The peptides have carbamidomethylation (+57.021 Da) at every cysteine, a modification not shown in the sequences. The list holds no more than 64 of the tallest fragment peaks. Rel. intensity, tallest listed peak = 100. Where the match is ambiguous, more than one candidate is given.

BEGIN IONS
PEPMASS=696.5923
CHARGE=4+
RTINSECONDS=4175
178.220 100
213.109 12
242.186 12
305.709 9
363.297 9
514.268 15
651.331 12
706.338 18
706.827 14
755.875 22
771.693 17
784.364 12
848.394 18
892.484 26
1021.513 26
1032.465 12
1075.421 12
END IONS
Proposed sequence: LKTEGNEQMK(gg)VENFEAAVHFYGK
Assignment confidence: favoured
Close rivals: LK(gg)TEGNEQMKVENFEAAVHFYGK (outside chance)
The doubt is over which residue is modified.
Organism: Homo sapiens
Marked peaks (top candidate):
- y4, 514.268
- y5, 651.331
- y8, 892.484
- y9, 1021.513
- y12++, 706.338
- y13++, 755.875
- b2, 242.186

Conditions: The sample was prepared from Homo sapiens. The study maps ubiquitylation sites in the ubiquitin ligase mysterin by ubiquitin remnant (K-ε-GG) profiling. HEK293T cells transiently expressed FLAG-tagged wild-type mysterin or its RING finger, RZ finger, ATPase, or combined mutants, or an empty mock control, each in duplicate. The digesting enzyme was trypsin. The fragmentation method was HCD, and the measurements were made on Orbitrap Fusion Lumos.